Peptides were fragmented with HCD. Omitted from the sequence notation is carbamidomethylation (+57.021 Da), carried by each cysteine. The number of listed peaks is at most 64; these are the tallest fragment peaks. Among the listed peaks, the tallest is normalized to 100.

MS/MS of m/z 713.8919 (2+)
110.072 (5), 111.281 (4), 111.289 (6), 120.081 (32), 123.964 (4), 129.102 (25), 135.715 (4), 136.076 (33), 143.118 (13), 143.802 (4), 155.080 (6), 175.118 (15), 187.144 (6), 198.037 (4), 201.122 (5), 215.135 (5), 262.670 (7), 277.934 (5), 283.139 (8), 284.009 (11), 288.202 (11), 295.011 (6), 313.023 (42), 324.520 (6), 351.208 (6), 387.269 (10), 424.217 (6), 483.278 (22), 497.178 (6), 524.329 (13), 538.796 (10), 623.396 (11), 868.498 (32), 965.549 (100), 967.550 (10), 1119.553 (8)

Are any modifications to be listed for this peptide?
None.

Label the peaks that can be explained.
{"y(9)+": 965.549, "immonium Y": 136.076, "y(8)+": 868.498, "y(9)++": 483.278, "y(1)+": 175.118, "y(4)+": 524.329, "y(5)+": 623.396, "y(2)+": 288.202, "y(10)-NH3++": 538.796, "y(3)+": 387.269, "int QPG": 283.139, "int PG": 155.080, "immonium H": 110.072, "int TV": 201.122}

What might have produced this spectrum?
YGIQPGSTVHVLR
Confidence: 0.99

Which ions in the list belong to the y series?
y1, y2, y3, y4, y5, y8 and y9.

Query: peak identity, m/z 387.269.
The identity of the m/z 387.269 peak is y(3)+: the last 3 residues (VLR), charge 1+.